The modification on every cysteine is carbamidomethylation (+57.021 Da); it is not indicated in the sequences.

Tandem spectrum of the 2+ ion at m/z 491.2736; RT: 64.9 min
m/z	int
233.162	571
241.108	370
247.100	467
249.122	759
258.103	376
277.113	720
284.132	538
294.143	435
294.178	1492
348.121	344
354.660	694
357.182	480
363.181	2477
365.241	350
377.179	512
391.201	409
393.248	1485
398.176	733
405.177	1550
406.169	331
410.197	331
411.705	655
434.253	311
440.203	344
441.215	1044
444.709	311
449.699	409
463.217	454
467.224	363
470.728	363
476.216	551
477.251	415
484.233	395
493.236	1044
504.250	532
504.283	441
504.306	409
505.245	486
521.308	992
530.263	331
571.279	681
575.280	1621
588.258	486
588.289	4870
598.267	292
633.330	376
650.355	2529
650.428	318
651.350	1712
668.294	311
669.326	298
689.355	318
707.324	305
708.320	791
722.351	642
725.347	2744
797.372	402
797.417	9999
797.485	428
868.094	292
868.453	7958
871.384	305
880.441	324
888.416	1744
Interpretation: LAFEQVFK
Conf.: 99%
Formula: C48H72N10O12; Monoisotopic mass: 980.5331 Da; Intensity explained: 43%; Bond coverage: 6 of 7; Observed mass: 980.533 Da; Stretches of unproven order: F7-K8
Assignments:
- y2, 294.178
- y3, 393.248
- int(FEQ), 405.177
- int(AFEQ), 476.216
- y4-NH3, 504.283
- y4, 521.308
- b5-H2O, 571.279
- y5-NH3, 633.330
- y5, 650.355
- y6, 797.417
- y7, 868.453

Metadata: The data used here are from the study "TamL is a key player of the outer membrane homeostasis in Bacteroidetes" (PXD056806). The analysed material came from Flavobacterium johnsoniae. Experimental condition: medium: CYE medium. The digest was prepared with trypsin. Tandem mass spectra were obtained on timsTOF Pro.